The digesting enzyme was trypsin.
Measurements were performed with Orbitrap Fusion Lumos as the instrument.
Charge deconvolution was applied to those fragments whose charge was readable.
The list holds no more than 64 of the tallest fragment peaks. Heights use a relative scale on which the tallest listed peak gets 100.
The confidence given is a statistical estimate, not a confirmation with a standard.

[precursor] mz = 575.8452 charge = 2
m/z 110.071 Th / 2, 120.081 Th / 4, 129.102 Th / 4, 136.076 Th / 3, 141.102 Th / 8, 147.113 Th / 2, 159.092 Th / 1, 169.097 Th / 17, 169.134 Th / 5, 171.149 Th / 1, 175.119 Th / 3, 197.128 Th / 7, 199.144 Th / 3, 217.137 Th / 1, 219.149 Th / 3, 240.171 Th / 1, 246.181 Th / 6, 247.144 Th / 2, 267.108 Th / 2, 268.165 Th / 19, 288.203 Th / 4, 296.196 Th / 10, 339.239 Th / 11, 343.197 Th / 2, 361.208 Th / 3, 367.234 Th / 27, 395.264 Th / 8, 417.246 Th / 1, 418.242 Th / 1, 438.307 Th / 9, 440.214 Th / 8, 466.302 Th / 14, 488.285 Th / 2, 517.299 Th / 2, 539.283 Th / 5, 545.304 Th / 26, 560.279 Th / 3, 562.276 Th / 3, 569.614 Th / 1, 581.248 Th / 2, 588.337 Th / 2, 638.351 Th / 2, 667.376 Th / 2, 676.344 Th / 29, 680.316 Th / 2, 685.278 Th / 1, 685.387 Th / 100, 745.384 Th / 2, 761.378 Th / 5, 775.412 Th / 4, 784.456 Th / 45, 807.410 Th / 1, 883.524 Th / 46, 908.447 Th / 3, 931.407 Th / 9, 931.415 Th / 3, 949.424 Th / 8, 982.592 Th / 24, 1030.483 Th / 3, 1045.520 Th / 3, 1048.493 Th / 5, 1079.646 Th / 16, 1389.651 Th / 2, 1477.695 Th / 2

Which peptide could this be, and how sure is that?
APVVVPAGVDVK
Posterior probability: 0.99

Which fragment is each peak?
y1 147.113, y2 246.181, y3 361.208, y5 517.299, y6 588.337, y7 685.387, y7++ 343.197, y8 784.456, y9 883.524, y10 982.592, y11 1079.646, b2 169.097, b3 268.165, b4 367.234, b5 466.302, y1-H2O 129.102, y7-H2O 667.376, a2 141.102, a3 240.171, a4 339.239, a5 438.307, internal PV-CO 169.134, internal VV-CO 171.149, internal PV 197.128, internal VV 199.144, internal PVV 296.196, internal PVVV 395.264, internal PAGVD 440.214, internal PAGVDV 539.283